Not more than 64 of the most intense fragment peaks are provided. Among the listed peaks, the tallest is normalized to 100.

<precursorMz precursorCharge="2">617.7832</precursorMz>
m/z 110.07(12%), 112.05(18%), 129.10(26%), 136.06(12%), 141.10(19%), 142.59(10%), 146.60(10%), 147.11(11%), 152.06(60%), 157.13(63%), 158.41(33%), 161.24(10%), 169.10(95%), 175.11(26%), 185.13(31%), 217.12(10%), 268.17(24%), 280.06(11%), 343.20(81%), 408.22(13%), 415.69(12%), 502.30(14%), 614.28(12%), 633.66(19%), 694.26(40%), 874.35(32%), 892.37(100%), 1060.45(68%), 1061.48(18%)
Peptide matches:
* DYKGDDPTPAVG, probability 0.90
PTMs: none | Cleavages seen: 3 of 11 | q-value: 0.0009 | Source protein: Mechanosensitive channel MscK (mscK, P77338) | Position in protein: 1109-1120 | Protein's organism: Escherichia coli | Order taken from the database: D1-D6, P7-T8, P9-A10, V11-G12
Identified fragments:
ion	m/z
y(2)	175.11
y(4)	343.20
b(6)	694.26
b(8)	892.37
b(10)	1060.45
b(8)-H2O	874.35
int PAV	268.17

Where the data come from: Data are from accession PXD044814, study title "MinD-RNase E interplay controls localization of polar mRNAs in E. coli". The sample material stems from Escherichia coli. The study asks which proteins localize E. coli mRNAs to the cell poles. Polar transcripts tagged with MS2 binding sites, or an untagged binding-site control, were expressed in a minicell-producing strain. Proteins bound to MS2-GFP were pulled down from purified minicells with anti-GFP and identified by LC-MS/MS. The sample: strain: chi1488 (minicell-producing); material: minicells (cell poles); extract: anti-GFP pull-down of MS2-GFP-bound RNA, on-bead tryptic digest. Protease: trypsin. Data acquired on Q Exactive Plus. Processing: isotope clusters collapsed and converted to charge 1; other peaks left as measured.